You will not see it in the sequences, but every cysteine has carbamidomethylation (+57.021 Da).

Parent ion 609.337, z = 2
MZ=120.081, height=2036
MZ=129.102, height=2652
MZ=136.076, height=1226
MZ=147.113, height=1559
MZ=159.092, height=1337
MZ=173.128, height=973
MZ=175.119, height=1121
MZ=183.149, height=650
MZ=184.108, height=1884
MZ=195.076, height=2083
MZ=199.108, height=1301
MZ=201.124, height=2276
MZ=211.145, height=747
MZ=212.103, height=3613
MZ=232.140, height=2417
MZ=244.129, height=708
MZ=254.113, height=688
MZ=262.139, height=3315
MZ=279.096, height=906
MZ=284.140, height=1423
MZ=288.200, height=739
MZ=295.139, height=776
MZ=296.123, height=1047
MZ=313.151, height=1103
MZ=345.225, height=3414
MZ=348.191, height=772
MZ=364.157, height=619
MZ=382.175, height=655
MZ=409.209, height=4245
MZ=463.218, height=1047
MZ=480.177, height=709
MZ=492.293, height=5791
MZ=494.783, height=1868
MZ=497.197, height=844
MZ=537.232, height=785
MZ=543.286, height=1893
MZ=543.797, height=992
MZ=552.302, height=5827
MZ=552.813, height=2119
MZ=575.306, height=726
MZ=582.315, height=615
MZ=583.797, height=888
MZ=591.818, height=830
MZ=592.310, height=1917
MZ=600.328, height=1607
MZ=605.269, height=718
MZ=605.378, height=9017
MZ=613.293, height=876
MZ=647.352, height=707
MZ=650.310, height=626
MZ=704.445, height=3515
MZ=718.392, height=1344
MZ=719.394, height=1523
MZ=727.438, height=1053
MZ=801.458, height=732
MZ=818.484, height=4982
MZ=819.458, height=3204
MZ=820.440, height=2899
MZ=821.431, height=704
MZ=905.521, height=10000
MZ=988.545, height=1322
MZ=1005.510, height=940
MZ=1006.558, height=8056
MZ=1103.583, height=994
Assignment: NPTSNVLFLGR (prob. 99%)
PTMs: none | Chemical formula: C54H88N16O16 | Theoretical neutral mass: 1216.6564 Da | Explained intensity: 56% | Bond coverage: 9 of 10 | Protein match: Leukocyte elastase inhibitor A (Serpinb1a, Q9D154) | Residues: 365-375 | Measured neutral mass: 1216.659 Da | Cleavage: one end was not made by the enzyme | Residues the ladder does not order: N1-P2
Labelled peaks: 120.081 imm F, 175.119 y1, 184.108 a2, 195.076 b2-NH3, 199.108 int(PT), 212.103 b2, 232.140 y2, 295.139 b3-H2O, 296.123 b3-NH3, 313.151 b3, 345.225 y3, 382.175 b4-H2O, 492.293 y4, 494.783 y9-H2O^2, 497.197 b5-NH3, 543.797 y10-NH3^2, 600.328 prec-H2O^2, 605.378 y5, 613.293 b6, 704.445 y6, 801.458 y7-NH3, 818.484 y7, 905.521 y8, 988.545 y9-H2O, 1006.558 y9

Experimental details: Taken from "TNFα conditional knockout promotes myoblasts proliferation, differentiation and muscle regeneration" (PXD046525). The sample analysed here came from Mus musculus. Sample conditions: material: primary myoblasts; genotype: floxed control (Tnf flox); time: 2 days differentiation; extract: cytoplasmic protein fraction. Enzyme used for proteolysis: trypsin. MS/MS on Orbitrap Exploris 480, fragmentation by HCD.